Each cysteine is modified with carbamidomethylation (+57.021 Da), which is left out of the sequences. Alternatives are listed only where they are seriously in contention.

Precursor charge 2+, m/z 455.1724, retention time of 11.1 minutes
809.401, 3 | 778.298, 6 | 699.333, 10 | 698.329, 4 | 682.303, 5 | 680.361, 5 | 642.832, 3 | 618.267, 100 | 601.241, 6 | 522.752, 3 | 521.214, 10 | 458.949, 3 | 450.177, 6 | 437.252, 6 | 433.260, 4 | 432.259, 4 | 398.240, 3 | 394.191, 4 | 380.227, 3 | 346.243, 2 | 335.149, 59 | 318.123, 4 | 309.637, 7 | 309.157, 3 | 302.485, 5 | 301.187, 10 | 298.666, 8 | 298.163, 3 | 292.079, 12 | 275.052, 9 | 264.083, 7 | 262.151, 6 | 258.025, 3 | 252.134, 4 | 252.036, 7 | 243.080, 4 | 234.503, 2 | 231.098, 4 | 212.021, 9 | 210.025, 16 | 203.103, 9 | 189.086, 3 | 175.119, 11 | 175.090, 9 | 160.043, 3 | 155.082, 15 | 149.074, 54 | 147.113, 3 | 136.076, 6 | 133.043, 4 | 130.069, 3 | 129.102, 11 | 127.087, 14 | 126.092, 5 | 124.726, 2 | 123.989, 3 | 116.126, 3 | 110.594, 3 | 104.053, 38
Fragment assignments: 618.27 is y5, 335.15 is y2, 104.05 is M immonium, 292.08 is b2, 175.12 is y1, 521.21 is y4, 309.64 is y5(2+), 264.08 is a2, 601.24 is y5-NH3, 450.18 is y3, 778.30 is y6, 318.12 is y2-NH3, 133.04 is C(cam) immonium
Plausible peptides: {"MCPADCR": 0.99}
Formula: C33H56N12O12S3
Precursor mass error: -0.0 ppm
Share of listed intensity explained: 47%
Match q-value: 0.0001
Source protein: Tenascin-X (TNXB, P22105)
Protein positions: 651-657
Measured neutral mass: 908.330 Da
Order taken from the database: none

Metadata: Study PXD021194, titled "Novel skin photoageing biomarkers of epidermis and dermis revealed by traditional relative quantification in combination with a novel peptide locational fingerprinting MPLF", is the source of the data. Organism of origin: Homo sapiens. Proteolysis was carried out with trypsin. The data come from Q Exactive.